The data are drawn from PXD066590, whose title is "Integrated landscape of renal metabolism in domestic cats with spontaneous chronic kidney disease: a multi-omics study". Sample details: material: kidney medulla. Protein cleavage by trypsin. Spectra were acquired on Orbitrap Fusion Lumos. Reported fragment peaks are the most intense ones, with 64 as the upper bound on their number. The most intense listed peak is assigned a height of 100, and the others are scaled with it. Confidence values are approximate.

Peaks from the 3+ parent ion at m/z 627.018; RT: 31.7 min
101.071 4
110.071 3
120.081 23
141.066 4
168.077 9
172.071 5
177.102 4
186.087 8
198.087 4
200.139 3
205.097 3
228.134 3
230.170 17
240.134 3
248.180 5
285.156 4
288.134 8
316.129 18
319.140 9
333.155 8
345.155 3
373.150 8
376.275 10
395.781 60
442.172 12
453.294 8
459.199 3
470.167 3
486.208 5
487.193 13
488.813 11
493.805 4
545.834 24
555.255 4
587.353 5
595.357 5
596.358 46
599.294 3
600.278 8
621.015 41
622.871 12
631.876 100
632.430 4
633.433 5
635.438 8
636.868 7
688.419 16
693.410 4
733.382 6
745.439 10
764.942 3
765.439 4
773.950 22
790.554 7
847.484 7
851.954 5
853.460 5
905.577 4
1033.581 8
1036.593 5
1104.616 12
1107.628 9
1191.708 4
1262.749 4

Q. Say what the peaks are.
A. 376.275 -> y1, 790.554 -> y3, 395.781 -> y3²⁺, 905.577 -> y4, 453.294 -> y4²⁺, 488.813 -> y5²⁺, 545.834 -> y6²⁺, 1191.708 -> y7, 596.358 -> y7²⁺, 1262.749 -> y8, 631.876 -> y8²⁺, 688.419 -> y9²⁺, 745.439 -> y10²⁺, 773.950 -> y11²⁺, 847.484 -> y12²⁺, 186.087 -> b2, 333.155 -> b3, 587.353 -> y7-H2O²⁺, 622.871 -> y8-H2O²⁺, 764.942 -> y11-H2O²⁺, 765.439 -> y11-NH3²⁺, 168.077 -> b2-H2O, 316.129 -> b3-NH3, 373.150 -> b4-NH3, 486.208 -> b5-H2O, 487.193 -> b5-NH3, 599.294 -> b6-H2O, 600.278 -> b6-NH3, 101.071 -> a1, 621.015 -> precursor-H2O³⁺, 172.071 -> int(GN), 177.102 -> int(GF-CO), 200.139 -> int(NI-CO), 205.097 -> int(GF), 228.134 -> int(NI), 285.156 -> int(GNI), 319.140 -> int(FGN), 120.081 -> immonium F, 230.170 -> whole tag

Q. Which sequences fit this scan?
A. QGFGNIATNADGK[TMT6plex]K[TMT6plex]
Confidence: very strong, 99%